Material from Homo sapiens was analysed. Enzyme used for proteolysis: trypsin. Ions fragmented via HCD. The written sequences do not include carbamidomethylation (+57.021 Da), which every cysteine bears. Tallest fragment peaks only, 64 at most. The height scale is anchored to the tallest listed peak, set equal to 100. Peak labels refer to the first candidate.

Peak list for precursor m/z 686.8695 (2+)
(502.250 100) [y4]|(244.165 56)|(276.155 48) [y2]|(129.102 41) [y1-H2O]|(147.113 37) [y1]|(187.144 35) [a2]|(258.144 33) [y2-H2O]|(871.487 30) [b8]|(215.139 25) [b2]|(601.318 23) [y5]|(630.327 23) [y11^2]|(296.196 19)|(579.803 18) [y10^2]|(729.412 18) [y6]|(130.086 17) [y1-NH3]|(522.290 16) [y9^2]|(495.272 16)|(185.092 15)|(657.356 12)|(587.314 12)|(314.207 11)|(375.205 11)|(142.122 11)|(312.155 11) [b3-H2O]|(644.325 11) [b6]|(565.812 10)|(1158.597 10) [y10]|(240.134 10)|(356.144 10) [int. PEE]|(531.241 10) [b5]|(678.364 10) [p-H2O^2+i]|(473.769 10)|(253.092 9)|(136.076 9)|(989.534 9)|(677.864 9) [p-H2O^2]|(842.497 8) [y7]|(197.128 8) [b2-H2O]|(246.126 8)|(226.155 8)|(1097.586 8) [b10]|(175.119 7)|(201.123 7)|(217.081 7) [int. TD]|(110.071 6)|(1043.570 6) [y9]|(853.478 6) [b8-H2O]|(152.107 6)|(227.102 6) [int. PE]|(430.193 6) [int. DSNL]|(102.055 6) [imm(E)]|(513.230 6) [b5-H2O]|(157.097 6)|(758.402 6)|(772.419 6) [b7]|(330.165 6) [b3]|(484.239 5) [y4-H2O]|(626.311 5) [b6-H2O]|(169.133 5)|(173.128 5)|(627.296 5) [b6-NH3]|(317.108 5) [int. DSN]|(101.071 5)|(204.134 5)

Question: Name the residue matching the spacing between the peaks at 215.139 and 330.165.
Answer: The observed gap, 115.026, agrees with the residue mass of aspartate (D), 115.027.

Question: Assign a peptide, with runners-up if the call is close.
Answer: LTDSNLKVPEEK [99%]